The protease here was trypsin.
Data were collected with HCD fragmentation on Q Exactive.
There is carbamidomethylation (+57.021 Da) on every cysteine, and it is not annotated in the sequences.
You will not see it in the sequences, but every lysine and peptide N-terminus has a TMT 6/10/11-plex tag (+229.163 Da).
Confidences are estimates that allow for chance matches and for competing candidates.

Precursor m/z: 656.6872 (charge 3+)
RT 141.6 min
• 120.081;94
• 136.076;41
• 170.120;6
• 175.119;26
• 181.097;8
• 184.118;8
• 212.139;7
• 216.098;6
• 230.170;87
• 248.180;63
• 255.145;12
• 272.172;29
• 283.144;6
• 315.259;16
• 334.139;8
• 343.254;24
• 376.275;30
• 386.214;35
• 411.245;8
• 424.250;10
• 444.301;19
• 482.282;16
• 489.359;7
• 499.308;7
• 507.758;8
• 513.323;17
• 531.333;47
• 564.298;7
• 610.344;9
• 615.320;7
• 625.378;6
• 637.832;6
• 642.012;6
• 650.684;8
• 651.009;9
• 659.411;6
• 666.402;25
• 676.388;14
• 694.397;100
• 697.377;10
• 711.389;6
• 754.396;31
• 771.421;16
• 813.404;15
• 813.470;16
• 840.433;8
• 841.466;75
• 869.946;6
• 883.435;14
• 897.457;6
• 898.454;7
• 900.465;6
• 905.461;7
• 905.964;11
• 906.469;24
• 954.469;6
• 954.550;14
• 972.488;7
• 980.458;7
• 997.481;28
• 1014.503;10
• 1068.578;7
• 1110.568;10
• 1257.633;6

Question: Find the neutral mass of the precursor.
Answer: That works out to 1967.040 Da: (m/z − 1.00728) × 3.

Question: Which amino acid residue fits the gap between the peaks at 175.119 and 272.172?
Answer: Between the peaks lies a gap of 97.053, matching proline (P), for which the residue mass is 97.053.

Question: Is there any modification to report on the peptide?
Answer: Modifications to report: none.

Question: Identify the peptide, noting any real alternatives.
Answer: ITSYFLNEGSQARPR
Confidence: secure, 99%

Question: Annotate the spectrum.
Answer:
120.081  immonium F
136.076  immonium Y
175.119  y1
216.098  internal SQ
230.170  intact tag
255.145  y2-NH3
272.172  y2
315.259  a1
343.254  b1
386.214  y7(2+)
411.245  y3-NH3
444.301  b2
482.282  y4-NH3
499.308  y4
507.758  y9(2+)
513.323  b3-H2O
531.333  b3
564.298  y10(2+)
610.344  y5-NH3
637.832  y11(2+)
650.684  p-H2O(3+)
651.009  p-NH3(3+)
666.402  a4
676.388  b4-H2O
694.397  b4
697.377  y6-NH3
754.396  y7-NH3
771.421  y7
813.404  y14(2+)
813.470  a5
840.433  b13-NH3(2+)
841.466  b5
883.435  y8-NH3
900.465  y8
954.550  b6
997.481  y9-NH3
1014.503  y9
1110.568  y10-NH3
1257.633  y11-NH3